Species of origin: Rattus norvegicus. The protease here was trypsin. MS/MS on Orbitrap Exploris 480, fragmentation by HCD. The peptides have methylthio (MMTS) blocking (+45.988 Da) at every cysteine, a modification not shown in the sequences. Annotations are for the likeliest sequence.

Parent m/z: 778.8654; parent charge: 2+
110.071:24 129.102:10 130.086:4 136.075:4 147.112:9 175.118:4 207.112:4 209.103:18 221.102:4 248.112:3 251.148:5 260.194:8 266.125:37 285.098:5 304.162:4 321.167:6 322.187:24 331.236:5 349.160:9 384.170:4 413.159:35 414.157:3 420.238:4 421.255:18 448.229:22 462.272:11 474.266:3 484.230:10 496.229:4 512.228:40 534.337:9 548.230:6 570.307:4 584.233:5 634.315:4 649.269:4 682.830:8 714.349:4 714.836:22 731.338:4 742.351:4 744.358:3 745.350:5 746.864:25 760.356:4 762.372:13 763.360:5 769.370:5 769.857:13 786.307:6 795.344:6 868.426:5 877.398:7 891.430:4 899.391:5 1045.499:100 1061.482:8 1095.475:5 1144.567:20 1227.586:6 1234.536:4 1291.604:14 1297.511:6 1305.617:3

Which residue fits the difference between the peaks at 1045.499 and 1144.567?
The observed gap, 99.068, agrees with the residue mass of valine (V), 99.068.

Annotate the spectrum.
147.112 y1, 260.194 y2, 331.236 y3, 462.272 y4, 634.315 y6, 762.372 y7, 877.398 y8, 1045.499 y10, 1144.567 y11, 1291.604 y12, 714.836 y13^2, 266.125 b3, 413.159 b4, 512.228 b5, 795.344 b8, 548.230 b11^2, 1297.511 b13, 649.269 b13^2, 129.102 y1-18, 130.086 y1-17, 744.358 y7-18, 745.350 y7-17, 682.830 y13-64^2, 248.112 b3-18, 349.160 b4-64, 448.229 b5-64, 484.230 a5, 746.864 precursor-64^2, 769.857 precursor-18^2, 285.098 internal-HM[Oxidation], 384.170 internal-HM[Oxidation]V, 584.233 internal-PADQGD, 110.071 imm(H)

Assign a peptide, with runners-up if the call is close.
  AGHM[Oxidation]VPADQGDMALK: 99%